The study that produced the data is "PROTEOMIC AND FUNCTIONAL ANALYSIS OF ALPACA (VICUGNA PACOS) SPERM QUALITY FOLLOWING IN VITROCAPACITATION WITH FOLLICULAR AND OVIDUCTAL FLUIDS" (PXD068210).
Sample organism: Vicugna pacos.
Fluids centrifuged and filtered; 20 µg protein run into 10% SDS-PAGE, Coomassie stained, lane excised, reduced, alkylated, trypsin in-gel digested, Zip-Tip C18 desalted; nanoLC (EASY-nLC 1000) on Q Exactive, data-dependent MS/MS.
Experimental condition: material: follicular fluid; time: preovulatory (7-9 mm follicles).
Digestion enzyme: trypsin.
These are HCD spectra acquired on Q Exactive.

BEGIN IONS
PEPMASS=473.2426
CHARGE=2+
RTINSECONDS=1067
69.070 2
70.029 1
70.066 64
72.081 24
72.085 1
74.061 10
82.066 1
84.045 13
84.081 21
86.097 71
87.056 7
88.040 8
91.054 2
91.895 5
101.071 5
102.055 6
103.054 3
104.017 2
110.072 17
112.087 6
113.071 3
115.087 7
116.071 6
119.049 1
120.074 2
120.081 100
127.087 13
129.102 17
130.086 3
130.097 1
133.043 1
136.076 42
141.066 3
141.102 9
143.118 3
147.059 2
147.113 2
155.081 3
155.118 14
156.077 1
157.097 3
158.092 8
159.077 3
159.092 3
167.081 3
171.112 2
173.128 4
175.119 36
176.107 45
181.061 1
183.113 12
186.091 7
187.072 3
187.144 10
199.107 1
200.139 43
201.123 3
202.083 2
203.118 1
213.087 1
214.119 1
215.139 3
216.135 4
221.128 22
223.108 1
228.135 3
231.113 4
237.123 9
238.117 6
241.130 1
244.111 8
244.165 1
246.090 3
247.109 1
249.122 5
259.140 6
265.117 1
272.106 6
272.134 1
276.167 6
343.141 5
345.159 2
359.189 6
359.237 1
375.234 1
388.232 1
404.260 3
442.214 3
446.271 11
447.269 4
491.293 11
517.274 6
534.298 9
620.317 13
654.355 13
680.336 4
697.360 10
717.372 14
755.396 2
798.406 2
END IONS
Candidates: {"FTYSK[+43.0058]TR": 0.75}
Marked peaks:
120.08,imm. F
136.08,imm. Y
175.12,y1
221.13,a2
697.36,y5
74.06,imm. T
534.30,y4
158.09,y1-NH3
259.14,y2-NH3
517.27,y4-NH3
112.09,imm. R-NH3
276.17,y2
249.12,b2
447.27,y3
680.34,y5-NH3
231.11,b2-H2O
798.41,y6